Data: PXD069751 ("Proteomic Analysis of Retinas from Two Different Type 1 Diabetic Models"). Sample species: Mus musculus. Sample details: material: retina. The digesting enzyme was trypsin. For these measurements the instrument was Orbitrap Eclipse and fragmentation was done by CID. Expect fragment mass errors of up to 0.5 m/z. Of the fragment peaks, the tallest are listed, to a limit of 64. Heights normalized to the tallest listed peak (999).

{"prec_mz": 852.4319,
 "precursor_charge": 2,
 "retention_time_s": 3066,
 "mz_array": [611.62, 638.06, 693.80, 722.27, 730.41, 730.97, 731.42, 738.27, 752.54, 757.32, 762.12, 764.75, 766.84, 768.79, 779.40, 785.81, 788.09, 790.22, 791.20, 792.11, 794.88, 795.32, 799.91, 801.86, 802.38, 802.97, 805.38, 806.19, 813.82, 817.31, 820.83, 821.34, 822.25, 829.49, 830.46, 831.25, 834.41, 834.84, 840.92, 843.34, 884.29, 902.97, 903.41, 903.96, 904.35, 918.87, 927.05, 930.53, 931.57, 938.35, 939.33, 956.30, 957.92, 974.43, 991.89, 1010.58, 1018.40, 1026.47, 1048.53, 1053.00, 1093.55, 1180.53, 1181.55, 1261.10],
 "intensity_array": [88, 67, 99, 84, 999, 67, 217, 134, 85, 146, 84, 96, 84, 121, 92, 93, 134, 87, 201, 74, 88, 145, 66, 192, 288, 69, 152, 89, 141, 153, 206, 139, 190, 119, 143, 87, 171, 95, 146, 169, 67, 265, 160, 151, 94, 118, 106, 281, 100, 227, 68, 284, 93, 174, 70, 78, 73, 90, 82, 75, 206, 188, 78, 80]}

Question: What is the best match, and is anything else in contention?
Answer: TAYSTSYTVPMELLK
How sure: near certain, 99%

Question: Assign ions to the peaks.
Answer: {"y6": 730.41, "y7 +V": 829.49, "y8 +T": 930.53, "y9 +Y": 1093.55, "y10 +S": 1180.53, "y14²⁺": 801.86, "b9": 974.43, "prec-H2O²⁺": 843.34, "y8 M+1": 931.57, "y10 M+1": 1181.55}

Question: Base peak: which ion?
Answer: Peak at m/z 730.41, assigned y6: the last 6 residues (PMELLK), charge 1+.

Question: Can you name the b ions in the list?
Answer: b9.

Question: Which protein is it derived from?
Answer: Isoform 2 of C-terminal-binding protein 2 (Ctbp2, P56546-2), residues 480 to 494.